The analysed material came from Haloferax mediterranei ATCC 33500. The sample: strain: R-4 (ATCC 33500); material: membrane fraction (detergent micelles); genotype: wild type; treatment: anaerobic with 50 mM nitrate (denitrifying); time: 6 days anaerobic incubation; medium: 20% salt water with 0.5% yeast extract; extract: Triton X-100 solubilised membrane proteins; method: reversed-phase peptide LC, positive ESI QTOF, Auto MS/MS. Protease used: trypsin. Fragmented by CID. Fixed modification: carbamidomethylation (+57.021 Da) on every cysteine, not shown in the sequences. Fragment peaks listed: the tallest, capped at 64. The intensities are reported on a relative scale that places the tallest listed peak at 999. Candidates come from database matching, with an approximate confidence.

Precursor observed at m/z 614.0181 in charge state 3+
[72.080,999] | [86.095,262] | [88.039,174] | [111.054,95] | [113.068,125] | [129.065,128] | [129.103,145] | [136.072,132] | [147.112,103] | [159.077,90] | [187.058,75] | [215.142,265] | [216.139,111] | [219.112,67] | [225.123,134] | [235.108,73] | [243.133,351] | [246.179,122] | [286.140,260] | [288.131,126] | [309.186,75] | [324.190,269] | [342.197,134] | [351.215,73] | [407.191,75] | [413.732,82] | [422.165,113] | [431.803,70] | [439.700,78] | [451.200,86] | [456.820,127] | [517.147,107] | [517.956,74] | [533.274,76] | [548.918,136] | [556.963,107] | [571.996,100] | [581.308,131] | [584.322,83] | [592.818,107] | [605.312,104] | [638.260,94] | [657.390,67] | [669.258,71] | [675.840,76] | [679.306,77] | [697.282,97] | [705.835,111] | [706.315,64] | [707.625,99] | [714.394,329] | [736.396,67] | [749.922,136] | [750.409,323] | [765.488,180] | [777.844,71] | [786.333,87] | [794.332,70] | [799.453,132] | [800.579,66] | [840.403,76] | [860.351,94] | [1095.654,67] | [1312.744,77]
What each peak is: 147.112 -> y1, 246.179 -> y2, 765.488 -> y7, 1312.744 -> y12, 714.394 -> y13(2+), 749.922 -> y14(2+), 799.453 -> y15(2+), 243.133 -> b2, 342.197 -> b3, 225.123 -> b2-H2O, 324.190 -> b3-H2O, 675.840 -> b13-H2O(2+), 215.142 -> a2, 219.112 -> internal-FA, 286.140 -> internal-VAD, 72.080 -> V immonium, 86.095 -> L/I immonium, 88.039 -> D immonium
Putative peptide: ELVADFATDLGHVLLVK, probability 90%
Mods: none
Calculated monoisotopic mass: 1839.0142 Da
Matched intensity: 47%
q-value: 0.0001
Protein match: Bifunctional NAD(P)H-hydrate repair enzyme (nnrD, I3R4H7)
Residues: 374-390
Taxon: Haloferax mediterranei